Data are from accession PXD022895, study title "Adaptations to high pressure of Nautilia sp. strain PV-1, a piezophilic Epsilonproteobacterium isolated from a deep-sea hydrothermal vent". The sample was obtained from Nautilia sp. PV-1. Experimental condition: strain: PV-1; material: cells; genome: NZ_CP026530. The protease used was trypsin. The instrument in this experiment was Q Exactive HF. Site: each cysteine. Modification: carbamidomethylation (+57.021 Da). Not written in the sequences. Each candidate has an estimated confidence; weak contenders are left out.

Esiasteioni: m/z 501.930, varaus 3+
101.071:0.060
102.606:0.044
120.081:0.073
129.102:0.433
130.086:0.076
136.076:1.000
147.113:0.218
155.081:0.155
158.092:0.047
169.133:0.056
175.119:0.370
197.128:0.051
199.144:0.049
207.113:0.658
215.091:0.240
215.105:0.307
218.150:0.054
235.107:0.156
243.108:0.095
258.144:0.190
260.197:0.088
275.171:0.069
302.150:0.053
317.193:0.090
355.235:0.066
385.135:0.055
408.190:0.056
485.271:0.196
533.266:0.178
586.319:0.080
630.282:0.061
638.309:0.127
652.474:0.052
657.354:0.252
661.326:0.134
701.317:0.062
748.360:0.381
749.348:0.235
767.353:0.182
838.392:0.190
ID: KADTGIAVSGATDAAR
Reliability: 0.90
PTMs: none | Protein: Plasma-membrane proton-efflux P-type ATPase (NAMH_0768, B9L963) | Location: 622-637 | Precursor neutral mass: 1502.768 Da | Residues the ladder does not order: K1-I6, G10-A11, T12-D13
Labelled peaks: 175.119 = y1; 317.193 = y3; 533.266 = y5; 661.326 = y7; 748.360 = y8; 586.319 = b6; 657.354 = b7; 158.092 = y1-NH3; 258.144 = internal AVS